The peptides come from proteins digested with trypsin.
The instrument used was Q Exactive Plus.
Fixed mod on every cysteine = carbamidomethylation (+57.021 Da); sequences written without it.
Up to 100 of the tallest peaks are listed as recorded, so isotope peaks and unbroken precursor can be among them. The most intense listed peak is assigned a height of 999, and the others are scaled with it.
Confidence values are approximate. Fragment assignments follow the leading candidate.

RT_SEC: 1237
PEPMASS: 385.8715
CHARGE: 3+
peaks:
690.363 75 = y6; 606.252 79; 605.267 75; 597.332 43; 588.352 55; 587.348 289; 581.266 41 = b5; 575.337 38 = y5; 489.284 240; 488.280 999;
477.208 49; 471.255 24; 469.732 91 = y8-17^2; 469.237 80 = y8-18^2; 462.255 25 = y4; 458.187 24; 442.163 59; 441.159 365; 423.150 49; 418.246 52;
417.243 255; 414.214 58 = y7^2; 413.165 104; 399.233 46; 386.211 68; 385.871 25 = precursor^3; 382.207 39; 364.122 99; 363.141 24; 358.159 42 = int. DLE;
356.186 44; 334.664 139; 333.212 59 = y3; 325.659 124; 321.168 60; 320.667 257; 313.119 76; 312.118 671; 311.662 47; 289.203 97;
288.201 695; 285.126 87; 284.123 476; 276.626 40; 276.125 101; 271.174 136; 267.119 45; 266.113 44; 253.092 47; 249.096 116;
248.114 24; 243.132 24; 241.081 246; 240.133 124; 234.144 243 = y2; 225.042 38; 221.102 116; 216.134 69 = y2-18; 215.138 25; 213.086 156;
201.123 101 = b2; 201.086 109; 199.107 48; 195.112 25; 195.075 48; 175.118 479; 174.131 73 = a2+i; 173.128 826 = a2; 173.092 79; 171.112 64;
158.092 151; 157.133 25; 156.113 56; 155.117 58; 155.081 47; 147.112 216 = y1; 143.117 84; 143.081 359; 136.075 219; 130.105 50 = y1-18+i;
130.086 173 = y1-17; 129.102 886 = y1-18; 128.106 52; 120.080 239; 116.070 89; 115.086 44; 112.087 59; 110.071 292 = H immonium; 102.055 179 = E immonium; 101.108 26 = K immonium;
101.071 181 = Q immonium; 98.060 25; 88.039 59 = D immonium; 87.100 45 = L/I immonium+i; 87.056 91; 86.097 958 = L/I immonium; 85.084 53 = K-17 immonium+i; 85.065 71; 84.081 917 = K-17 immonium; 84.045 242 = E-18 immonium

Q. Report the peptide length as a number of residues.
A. 10 residues.

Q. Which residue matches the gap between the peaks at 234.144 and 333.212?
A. Taking the difference yields 99.068, in agreement with valine (V), residue mass 99.068.

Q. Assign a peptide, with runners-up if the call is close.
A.
#1 SLQHDLEVSK | 99%

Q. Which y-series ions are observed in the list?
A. y1, y2, y3, y4, y5, y6 and y7.

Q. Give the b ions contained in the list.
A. b2 and b5.